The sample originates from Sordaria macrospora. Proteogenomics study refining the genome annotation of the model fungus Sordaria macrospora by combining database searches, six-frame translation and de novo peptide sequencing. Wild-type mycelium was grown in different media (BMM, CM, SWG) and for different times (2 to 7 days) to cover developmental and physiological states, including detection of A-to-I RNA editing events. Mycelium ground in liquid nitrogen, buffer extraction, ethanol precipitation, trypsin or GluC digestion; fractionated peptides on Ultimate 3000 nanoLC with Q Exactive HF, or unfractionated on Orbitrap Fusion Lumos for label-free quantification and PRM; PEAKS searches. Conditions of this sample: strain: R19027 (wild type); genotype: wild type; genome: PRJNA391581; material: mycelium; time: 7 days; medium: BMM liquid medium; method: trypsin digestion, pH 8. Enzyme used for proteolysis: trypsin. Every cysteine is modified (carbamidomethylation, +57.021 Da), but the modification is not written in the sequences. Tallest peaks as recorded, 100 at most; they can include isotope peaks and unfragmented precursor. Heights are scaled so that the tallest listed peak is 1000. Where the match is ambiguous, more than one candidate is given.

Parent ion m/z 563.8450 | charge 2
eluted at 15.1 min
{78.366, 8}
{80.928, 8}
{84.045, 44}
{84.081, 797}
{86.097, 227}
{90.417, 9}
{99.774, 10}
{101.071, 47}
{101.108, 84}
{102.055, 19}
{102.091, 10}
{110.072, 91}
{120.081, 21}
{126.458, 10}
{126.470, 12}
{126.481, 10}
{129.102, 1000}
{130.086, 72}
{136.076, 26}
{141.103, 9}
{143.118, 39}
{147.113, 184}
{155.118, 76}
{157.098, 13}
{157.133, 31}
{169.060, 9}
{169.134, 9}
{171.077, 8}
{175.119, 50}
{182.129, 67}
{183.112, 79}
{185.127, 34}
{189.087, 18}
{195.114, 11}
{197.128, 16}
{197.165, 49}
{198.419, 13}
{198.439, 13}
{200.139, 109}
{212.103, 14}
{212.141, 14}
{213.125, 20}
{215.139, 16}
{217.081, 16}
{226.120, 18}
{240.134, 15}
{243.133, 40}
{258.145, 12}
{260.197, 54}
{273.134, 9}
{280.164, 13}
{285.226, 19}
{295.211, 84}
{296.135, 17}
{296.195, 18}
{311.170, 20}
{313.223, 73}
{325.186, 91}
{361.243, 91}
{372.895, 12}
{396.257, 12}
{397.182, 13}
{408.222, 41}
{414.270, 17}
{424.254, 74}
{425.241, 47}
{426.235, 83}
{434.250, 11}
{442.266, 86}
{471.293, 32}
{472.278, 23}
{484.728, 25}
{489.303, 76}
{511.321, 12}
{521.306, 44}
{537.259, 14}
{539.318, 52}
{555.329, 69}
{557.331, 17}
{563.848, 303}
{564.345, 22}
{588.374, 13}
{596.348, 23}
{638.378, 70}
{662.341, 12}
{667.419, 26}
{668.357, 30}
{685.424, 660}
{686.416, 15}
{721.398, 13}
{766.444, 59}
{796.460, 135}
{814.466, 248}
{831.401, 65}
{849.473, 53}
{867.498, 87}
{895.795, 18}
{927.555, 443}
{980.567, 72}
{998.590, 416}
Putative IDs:
1. KAIEPVQTLK [0.99]
Mods: none | Theoretical neutral mass: 1125.6758 Da | Error: -0.3 ppm | Matched intensity: 84% | Backbone bonds with an ion: 9 of 9 | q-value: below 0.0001 | Observed mass: 1125.675 Da
Ions assigned: 147.113 [y(1)]; 260.197 [y(2)]; 361.243 [y(3)]; 489.303 [y(4)]; 588.374 [y(5)]; 685.424 [y(6)]; 814.466 [y(7)]; 927.555 [y(8)]; 998.590 [y(9)]; 200.139 [b(2)]; 313.223 [b(3)]; 442.266 [b(4)]; 539.318 [b(5)]; 766.444 [b(7)]; 867.498 [b(8)]; 434.250 [b(8) 2+]; 129.102 [y(1)-H2O]; 130.086 [y(1)-NH3]; 471.293 [y(4)-H2O]; 472.278 [y(4)-NH3]; 667.419 [y(6)-H2O]; 796.460 [y(7)-H2O]; 182.129 [b(2)-H2O]; 183.112 [b(2)-NH3]; 295.211 [b(3)-H2O]; 296.195 [b(3)-NH3]; 424.254 [b(4)-H2O]; 425.241 [b(4)-NH3]; 521.306 [b(5)-H2O]; 101.108 [a(1)]; 285.226 [a(3)]; 414.270 [a(4)]; 511.321 [a(5)]; 555.329 [precursor-NH3 2+]; 563.848 [precursor 2+]; 157.133 [int. AI-CO]; 169.134 [int. PV-CO]; 185.127 [int. AI]; 197.128 [int. PV]; 215.139 [int. TL]; 243.133 [int. IE]; 325.186 [int. PVQ]; 426.235 [int. PVQT]; 84.045 [imm. E-H2O]; 84.081 [imm. K-NH3]; 86.097 [imm. L/I]; 101.071 [imm. Q]; 102.055 [imm. E]; 564.345 [precursor 2+ 13C]